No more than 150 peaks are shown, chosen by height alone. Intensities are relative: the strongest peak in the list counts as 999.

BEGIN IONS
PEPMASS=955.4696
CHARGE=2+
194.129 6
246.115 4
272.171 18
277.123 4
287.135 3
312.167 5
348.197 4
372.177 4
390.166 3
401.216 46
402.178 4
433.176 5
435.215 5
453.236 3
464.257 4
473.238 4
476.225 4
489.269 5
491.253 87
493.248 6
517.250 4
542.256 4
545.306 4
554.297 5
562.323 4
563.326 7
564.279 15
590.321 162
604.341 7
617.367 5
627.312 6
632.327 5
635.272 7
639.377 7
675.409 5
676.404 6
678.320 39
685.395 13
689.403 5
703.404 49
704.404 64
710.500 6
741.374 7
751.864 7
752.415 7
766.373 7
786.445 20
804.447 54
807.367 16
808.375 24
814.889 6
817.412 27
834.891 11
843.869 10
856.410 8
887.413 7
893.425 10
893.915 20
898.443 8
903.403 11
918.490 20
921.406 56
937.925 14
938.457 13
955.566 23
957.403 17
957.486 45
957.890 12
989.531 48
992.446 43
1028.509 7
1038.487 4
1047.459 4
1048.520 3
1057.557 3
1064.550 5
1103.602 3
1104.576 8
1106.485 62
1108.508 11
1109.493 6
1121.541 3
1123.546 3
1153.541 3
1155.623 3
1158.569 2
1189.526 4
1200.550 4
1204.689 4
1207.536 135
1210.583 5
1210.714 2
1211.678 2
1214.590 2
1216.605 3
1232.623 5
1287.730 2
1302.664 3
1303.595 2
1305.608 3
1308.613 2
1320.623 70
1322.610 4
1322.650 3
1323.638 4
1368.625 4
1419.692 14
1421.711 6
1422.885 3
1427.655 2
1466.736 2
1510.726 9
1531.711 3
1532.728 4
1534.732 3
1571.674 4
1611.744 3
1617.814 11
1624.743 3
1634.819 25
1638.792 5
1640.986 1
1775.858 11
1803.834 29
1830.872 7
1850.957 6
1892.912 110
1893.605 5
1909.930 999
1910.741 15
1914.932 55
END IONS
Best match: FEK(hib)VITNANENYEPR
ID confidence: 90%
Modifications: hydroxyisobutyrylation on K3
Calculated monoisotopic mass: 1908.9218 Da
Precursor error: +1.5 ppm
Backbone bonds with an ion: 12 of 14
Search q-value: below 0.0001
Neutral mass: 1908.925 Da
Residues the ladder does not order: F1-E2, P14-R15
Peaks accounted for:
m/z 272.171: y_2 +PR
m/z 401.216: y_3 +E
m/z 564.279: y_4 +Y
m/z 678.320: y_5 +N
m/z 807.367: y_6 +E
m/z 921.406: y_7 +N
m/z 992.446: y_8 +A
m/z 1106.485: y_9 +N
m/z 1207.536: y_10 +T
m/z 1320.623: y_11 +I
m/z 1419.692: y_12 +V
m/z 817.412: y_13^2+ +K(hib)
m/z 277.123: b_2 +FE
m/z 491.253: b_3 +K(hib)
m/z 590.321: b_4 +V
m/z 703.404: b_5 +I
m/z 804.447: b_6 +T
m/z 918.490: b_7 +N
m/z 989.531: b_8 +A
m/z 1232.623: b_10 +NE
m/z 903.403: y_7-18
m/z 1189.526: y_10-18
m/z 1303.595: y_11-17
m/z 473.238: b_3-18
m/z 685.395: b_5-18
m/z 786.445: b_6-18
m/z 562.323: a_4
m/z 675.409: a_5
m/z 1909.930: parent
m/z 287.135: int TNA
m/z 390.166: int YEP

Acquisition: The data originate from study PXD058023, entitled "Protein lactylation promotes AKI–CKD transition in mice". Material from Mus musculus was analysed. Sample details: material: kidney. Digestion enzyme: trypsin. Instrument: timsTOF Pro. These are deconvoluted peaks, so an ion of higher charge, the precursor included, can appear at its 1+ m/z.